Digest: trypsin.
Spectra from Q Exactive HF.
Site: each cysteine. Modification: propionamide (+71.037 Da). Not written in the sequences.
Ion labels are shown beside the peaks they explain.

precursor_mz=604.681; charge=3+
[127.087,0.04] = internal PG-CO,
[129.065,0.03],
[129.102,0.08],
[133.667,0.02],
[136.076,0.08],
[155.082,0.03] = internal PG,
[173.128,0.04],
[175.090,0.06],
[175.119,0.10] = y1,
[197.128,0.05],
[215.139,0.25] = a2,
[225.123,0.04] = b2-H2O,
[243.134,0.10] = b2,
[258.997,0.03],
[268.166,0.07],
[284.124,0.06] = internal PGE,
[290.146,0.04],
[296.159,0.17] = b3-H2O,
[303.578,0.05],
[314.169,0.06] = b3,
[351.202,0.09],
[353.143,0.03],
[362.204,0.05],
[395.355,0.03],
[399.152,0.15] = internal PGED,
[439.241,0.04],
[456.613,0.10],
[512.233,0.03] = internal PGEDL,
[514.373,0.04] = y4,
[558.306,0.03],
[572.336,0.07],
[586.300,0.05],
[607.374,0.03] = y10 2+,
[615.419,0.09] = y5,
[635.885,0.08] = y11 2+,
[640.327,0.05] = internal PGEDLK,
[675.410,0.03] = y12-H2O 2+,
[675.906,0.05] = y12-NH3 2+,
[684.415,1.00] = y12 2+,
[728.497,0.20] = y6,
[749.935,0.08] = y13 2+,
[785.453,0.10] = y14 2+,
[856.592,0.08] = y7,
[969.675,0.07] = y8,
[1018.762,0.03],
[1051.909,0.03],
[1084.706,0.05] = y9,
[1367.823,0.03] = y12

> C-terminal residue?
Arginine, i.e. R.

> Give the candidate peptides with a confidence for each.
ELAMPGEDLKLTLILR
ID confidence: 0.99
Close rivals: none

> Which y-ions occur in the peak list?
y1, y4, y5, y6, y7, y8, y9, y10, y11, y12, y13 and y14.